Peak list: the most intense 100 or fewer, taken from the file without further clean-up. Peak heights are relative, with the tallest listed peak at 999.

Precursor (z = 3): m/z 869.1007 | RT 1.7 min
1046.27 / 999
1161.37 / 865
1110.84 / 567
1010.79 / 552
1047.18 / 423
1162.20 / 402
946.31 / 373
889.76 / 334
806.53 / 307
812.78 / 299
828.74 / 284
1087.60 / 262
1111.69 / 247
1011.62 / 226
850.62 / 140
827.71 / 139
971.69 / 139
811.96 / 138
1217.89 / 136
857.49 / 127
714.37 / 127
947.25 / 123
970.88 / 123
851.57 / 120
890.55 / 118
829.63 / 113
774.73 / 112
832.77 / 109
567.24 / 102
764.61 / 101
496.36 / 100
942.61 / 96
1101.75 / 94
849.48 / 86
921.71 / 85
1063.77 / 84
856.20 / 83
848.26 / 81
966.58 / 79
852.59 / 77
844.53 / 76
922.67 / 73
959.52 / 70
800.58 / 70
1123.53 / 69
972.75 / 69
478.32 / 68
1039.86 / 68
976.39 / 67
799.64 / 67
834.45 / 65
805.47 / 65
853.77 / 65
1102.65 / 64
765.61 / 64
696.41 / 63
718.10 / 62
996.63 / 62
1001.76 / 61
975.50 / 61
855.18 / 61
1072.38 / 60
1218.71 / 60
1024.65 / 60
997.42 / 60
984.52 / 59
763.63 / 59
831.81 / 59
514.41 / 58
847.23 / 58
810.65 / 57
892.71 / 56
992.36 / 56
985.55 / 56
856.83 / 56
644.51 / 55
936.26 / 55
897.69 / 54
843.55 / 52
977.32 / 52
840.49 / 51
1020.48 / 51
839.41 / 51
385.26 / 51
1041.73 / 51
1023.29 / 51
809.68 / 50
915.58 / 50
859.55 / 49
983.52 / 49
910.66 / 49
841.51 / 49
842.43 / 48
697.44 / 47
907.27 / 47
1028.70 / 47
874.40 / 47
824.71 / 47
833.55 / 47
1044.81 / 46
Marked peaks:
478.32 y4
859.55 y7
832.77 y14++
889.76 y15++
946.31 y16++
1010.79 y17++
1046.27 y18++
1110.84 y19++
1161.37 y20++
812.78 y21+++
385.26 b4
514.41 b5
714.37 b7
942.61 b9
496.36 b5-H2O
567.24 b6-H2O
921.71 b17-H2O++
774.73 y13++ or y20+++
Call: GLLTEAELDDIFSVENLMHPAYK
Confidence in the match: leaning, 75%
Lower-ranked matches: GLLTEAELDDIFSVQNLMHPAYK isolated at M+1 (doubtful, 15%)

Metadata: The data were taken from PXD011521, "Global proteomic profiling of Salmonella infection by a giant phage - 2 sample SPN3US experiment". Protein cleavage by trypsin. Acquisition was done on LTQ Orbitrap Velos. Fragment masses are of low resolution, good to about 0.5 m/z.